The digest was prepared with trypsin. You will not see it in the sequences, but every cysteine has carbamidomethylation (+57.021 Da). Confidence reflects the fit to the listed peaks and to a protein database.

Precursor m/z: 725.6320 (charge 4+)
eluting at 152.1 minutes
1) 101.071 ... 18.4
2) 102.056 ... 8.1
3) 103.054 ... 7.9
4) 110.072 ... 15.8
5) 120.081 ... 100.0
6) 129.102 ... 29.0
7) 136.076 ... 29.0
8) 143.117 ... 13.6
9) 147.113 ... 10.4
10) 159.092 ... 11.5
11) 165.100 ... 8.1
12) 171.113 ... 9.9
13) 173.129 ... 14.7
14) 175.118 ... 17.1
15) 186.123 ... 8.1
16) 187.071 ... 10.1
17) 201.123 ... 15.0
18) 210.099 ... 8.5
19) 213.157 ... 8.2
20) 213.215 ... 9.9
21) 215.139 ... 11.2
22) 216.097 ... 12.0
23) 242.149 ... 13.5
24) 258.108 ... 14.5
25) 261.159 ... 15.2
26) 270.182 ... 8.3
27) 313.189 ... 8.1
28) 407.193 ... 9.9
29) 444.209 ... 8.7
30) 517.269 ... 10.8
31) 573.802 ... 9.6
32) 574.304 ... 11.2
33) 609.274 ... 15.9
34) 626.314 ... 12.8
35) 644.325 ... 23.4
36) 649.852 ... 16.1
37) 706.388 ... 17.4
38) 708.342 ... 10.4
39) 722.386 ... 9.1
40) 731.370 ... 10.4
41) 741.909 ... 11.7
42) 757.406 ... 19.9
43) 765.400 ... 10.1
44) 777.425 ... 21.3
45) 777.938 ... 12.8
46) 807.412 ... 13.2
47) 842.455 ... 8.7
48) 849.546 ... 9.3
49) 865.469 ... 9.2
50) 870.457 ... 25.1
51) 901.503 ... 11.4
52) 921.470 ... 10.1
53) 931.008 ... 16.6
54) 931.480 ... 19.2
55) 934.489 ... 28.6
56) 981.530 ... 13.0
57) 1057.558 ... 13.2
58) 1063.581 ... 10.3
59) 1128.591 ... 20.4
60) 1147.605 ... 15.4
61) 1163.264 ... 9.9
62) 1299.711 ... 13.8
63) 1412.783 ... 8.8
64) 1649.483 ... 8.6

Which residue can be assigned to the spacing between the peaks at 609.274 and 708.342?
Subtraction gives 99.068, which matches the residue mass of valine (V) (99.068).

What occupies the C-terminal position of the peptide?
It is lysine (K).

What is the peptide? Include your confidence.
1) LSDQTVLFQGAGEAALGIAHLVVMAMEK (99%)

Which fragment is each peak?
101.071 (imm. Q), 102.056 (imm. E), 110.072 (imm. H), 120.081 (imm. F), 129.102 (y1-H2O), 143.117 (internal-LG-CO), 147.113 (y1), 171.113 (internal-LG), 173.129 (a2), 187.071 (internal-GE), 201.123 (b2), 242.149 (internal-ALG), 258.108 (internal-AGE), 261.159 (internal-LF), 313.189 (internal-AALG), 407.193 (y3), 444.209 (b4), 609.274 (y5), 626.314 (b6-H2O), 644.325 (b6), 649.852 (y12++), 706.388 (y13++), 708.342 (y6), 741.909 (y14++), 757.406 (b7), 777.425 (y15++), 807.412 (y7), 870.457 (y17++), 934.489 (y19++), 1057.558 (y9), 1128.591 (y10)

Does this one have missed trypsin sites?
None.

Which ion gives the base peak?
Peak m/z 120.081 -> imm. F: the immonium ion of phenylalanine.

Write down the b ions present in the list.
b2, b4, b6 and b7.

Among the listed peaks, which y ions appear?
y1, y3, y5, y6, y7, y9, y10, y12, y13, y14, y15, y17 and y19.